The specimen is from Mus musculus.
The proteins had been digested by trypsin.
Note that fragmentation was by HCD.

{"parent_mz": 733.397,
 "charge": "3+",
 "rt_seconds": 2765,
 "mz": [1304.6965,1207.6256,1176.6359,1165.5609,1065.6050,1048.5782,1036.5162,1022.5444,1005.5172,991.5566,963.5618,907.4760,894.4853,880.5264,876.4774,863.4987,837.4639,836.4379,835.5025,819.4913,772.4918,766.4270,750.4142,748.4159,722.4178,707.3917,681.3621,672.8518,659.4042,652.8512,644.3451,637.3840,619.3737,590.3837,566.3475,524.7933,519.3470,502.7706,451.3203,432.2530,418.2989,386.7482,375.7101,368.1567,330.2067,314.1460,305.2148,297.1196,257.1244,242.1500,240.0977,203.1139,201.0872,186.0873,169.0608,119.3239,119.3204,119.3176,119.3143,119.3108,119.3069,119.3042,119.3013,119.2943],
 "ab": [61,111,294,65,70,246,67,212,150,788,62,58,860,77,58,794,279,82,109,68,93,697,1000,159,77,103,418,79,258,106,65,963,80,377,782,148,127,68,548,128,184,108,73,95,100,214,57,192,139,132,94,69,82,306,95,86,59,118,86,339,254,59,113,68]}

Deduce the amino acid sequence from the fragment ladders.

Precursor neutral mass is 2197.169 Da (m/z 733.397, charge state 3+).

y ions, from the C-terminus, starting at water plus a proton (19.018):
y1 451.3203: +432.3025 = K(+304.21)
y2 566.3475: +115.0272 = D
y3 637.3840: +71.0365 = A
y4 766.4270: +129.0430 = E
y5 837.4639: +71.0369 = A
y6 894.4853: +57.0214 = G
y7 1022.5444: +128.0591 = Q
y9 1207.6256: +185.0812 = maybe A + N, or G + Q; order not shown
From the last y ion up to MH+: 990.55 = a stretch of undetermined residues

b ladder (N-terminus first), start = proton (1.007):
b1 418.2989: +417.2916 = L/I with the terminal +304.21
b2 519.3470: +101.0481 = T
b3 590.3837: +71.0367 = A
b4 750.4142: +160.0305 = C(+57.02)
b5 863.4987: +113.0845 = L/I
b6 991.5566: +128.0579 = Q
b7 1048.5782: +57.0216 = G
b8 1176.6359: +128.0577 = Q
b9 1304.6965: +128.0606 = Q

Matched to (tmtpro)-LTAC(cam)LQGQQGAEADK(tmtpro), 2197.166 Da calc. These steps cannot tell L from I.

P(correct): 0.99
Marked peaks: {"y1+": 451.3203, "y2+": 566.3475, "y3+": 637.3840, "y4+": 766.4270, "y5+": 837.4639, "y6+": 894.4853, "y7+": 1022.5444, "y9+": 1207.6256, "b1+": 418.2989, "b2+": 519.3470, "b3+": 590.3837, "b4+": 750.4142, "b5+": 863.4987, "b6+": 991.5566, "b7+": 1048.5782, "b8+": 1176.6359, "b9+": 1304.6965, "y3-H2O+": 619.3737, "y4-H2O+": 748.4159, "y6-H2O+": 876.4774, "y7-NH3+": 1005.5172, "y7-H2O++": 502.7706, "a4+": 722.4178, "a5+": 835.5025, "a6+": 963.5618, "internal-QG": 186.0873, "internal-AE": 201.0872, "internal-LQ": 242.1500, "internal-QQ": 257.1244, "internal-QGQ": 314.1460, "tag ion": 305.2148}